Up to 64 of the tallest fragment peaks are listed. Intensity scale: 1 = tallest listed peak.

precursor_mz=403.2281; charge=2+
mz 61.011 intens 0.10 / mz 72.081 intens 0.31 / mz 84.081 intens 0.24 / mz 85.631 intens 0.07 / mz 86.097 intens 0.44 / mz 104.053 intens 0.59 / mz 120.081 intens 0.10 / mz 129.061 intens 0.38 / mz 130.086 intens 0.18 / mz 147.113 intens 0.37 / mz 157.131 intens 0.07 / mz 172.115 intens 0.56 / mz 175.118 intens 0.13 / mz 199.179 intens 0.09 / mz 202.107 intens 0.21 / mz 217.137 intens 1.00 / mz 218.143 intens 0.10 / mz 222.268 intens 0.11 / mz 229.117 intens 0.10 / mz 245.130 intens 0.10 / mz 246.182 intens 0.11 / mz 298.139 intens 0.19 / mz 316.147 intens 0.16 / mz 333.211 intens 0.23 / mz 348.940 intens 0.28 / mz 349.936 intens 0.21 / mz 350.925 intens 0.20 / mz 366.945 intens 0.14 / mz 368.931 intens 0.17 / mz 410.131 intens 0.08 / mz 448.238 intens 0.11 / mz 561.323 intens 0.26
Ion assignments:
| m/z | ion |
|---|---|
| 147.113 | y1 +K |
| 246.182 | y2 +V |
| 333.211 | y3 +S |
| 448.238 | y4 +D |
| 561.323 | y5 +I |
| 245.130 | b2 +ML |
| 130.086 | y1-17 |
| 217.137 | a2 |
| 229.117 | int(ID) |
| 298.139 | int(IDS-18) |
| 316.147 | int(IDS) |
| 72.081 | imm V |
| 84.081 | imm K-17 |
| 86.097 | imm L/I |
| 104.053 | imm M |
| 218.143 | a2 iso1 |
Candidate: MLIDSVK (very strong)
Molecular formula: C35H64N8O11S; Calculated monoisotopic mass: 804.4415 Da; Species: Streptococcus pneumoniae; Neutral mass: 804.442 Da; Order not shown by the fragments: M1-L2

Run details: The study covers Streptococcus pneumoniae TIGR4 and Streptococcus pneumoniae D39. Recorded for this sample: strain: TIGR4; genotype: wild type; material: cell lysate; extract: size-exclusion fractions 4-5, >10 kDa, SDS-PAGE band. enzyme=trypsin. Instrument for these spectra: Q Exactive HF.